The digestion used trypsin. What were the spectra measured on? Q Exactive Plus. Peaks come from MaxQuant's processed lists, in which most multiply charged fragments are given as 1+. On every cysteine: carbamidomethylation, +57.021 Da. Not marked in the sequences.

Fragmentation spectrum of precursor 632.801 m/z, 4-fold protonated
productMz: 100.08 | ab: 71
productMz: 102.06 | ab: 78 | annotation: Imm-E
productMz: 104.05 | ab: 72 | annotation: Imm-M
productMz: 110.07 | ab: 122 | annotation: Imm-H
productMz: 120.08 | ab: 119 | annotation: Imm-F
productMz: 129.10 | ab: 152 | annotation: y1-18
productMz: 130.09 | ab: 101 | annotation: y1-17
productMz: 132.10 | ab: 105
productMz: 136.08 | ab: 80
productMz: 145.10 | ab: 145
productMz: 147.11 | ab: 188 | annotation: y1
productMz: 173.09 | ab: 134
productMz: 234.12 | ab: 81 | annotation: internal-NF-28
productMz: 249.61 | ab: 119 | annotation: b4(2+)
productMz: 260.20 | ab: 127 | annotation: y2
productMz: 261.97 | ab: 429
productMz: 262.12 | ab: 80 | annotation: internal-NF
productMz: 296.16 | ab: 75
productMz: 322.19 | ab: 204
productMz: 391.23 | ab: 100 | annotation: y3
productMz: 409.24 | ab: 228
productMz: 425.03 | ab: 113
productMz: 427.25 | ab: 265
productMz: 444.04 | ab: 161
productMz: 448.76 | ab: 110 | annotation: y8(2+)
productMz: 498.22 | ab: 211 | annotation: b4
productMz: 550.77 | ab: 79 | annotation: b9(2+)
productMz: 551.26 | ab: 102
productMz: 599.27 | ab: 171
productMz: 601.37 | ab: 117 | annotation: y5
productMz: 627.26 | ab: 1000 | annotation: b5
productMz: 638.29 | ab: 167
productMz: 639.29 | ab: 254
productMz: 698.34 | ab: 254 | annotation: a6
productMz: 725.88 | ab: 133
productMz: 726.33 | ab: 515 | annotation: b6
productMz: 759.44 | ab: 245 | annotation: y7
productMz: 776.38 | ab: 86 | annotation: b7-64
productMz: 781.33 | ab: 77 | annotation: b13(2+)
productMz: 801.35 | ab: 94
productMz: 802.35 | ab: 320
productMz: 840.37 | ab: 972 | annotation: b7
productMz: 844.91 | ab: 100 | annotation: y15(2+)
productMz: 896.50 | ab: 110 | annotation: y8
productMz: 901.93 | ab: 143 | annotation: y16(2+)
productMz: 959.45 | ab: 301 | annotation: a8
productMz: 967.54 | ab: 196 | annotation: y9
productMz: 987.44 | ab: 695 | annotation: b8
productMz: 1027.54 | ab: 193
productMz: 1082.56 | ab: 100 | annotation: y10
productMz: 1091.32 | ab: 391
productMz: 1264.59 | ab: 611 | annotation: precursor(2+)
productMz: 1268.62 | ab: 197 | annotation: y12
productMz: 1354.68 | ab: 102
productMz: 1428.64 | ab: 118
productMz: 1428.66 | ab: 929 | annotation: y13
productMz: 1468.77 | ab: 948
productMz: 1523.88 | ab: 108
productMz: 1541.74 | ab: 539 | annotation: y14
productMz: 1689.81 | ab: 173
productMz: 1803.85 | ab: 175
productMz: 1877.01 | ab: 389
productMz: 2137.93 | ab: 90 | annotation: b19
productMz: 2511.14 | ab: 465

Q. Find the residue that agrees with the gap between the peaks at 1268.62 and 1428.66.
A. gap=160.04; residue=cysteine (C) with carbamidomethylation; residue mass=160.03

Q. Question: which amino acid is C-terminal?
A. Lysine, i.e. K.

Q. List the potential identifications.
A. M[Oxidation]RGHEVNFICADDAHGTPIMLK
Confidence: near certain, 99%

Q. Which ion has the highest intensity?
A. For m/z 627.26, the assignment is b5: the first 5 residues (MRGHE), charge 1+.

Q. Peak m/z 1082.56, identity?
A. The annotation at m/z 1082.56 is y10, which stands for the last 10 residues (DAHGTPIMLK), charge 1+.

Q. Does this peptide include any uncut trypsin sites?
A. 1 found, after R2.

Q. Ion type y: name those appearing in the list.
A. y1, y2, y3, y5, y7, y8, y9, y10, y12, y13, y14, y15 and y16.